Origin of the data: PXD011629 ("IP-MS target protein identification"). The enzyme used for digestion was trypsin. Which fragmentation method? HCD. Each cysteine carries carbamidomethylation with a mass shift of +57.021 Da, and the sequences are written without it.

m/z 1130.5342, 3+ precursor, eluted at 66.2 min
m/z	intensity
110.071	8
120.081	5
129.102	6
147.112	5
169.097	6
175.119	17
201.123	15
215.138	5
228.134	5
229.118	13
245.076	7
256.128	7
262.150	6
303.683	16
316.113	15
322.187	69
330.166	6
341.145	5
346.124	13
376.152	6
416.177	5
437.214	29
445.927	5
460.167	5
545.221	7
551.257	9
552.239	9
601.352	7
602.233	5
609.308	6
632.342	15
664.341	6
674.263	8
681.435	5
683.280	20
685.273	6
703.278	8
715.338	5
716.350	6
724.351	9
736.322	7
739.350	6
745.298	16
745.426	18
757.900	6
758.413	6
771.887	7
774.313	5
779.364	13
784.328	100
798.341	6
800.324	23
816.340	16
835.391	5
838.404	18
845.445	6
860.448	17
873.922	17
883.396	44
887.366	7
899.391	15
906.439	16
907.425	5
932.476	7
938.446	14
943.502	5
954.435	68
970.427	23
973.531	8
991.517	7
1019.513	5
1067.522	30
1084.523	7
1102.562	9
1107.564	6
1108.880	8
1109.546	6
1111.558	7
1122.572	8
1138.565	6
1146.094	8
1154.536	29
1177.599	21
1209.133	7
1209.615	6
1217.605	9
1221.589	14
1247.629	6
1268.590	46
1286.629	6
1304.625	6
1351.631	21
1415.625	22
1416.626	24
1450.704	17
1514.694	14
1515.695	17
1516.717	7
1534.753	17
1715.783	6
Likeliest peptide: KKM[Oxidation]DLIDLEDETIDAEVM[Oxidation]NSLAVTMDDFR (very strong)
Theoretical neutral mass: 3388.5724 Da; Bond coverage: 21 of 28; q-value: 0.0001; Residues the ladder does not order: M3-L5, E9-D10, E11-T12, I13-D14, N19-S20
What each peak is:
120.081 → imm(F)
129.102 → b2++
175.119 → y1
201.123 → int. SL
215.138 → int. TI
229.118 → int. DL
245.076 → int. ED
316.113 → int. DAE
322.187 → y2
330.166 → int. TID
346.124 → int. DET
376.152 → int. M[Oxidation]DL
437.214 → y3
552.239 → y4
609.308 → b10++
632.342 → b5
683.280 → y5
715.338 → b12-H2O++
724.351 → b12++
745.426 → b6
771.887 → b13-H2O++
784.328 → y6
838.404 → b14++
860.448 → b7
873.922 → b15++
883.396 → y7
938.446 → b16++
954.435 → y8
973.531 → b8
1067.522 → y9
1217.605 → b10
1268.590 → y11
1351.631 → y12-CH4SO
1415.625 → y12
1416.626 → y12 iso1
1450.704 → y13-CH4SO
1514.694 → y13
1515.695 → y13 iso1